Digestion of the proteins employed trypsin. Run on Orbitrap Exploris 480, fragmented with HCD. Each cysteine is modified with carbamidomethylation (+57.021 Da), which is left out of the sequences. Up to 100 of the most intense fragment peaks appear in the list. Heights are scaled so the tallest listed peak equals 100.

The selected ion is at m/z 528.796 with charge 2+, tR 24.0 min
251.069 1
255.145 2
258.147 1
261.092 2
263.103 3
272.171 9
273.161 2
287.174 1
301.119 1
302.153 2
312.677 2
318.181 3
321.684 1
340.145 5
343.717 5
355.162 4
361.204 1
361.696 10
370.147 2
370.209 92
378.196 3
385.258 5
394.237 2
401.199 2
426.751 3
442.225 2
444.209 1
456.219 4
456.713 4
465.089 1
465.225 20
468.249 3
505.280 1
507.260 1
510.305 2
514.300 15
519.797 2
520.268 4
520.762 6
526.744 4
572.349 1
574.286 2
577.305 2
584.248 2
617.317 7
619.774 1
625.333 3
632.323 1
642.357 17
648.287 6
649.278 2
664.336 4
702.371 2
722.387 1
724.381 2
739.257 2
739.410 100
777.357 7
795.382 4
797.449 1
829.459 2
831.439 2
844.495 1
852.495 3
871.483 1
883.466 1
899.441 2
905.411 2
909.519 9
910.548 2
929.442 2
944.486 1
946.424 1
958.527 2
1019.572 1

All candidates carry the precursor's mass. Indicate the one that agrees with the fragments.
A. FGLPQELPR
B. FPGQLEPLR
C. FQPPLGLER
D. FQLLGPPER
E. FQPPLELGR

A
Matching the b and y ions to the spectrum gives 11 for A, 4 for B, 1 for C, 1 for D and 1 for E.

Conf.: 0.99
Peak assignments: 255.145 y2-NH3; 272.171 y2; 312.677 y5-H2O^2; 318.181 b3; 321.684 y5^2; 355.162 int. PQE; 361.204 y6-H2O^2; 361.696 y6-NH3^2; 370.209 y6^2; 385.258 y3; 426.751 y7^2; 468.249 int. LPQE; 514.300 y4; 625.333 y5-NH3; 642.357 y5; 722.387 y6-NH3; 739.410 y6; 852.495 y7; 909.519 y8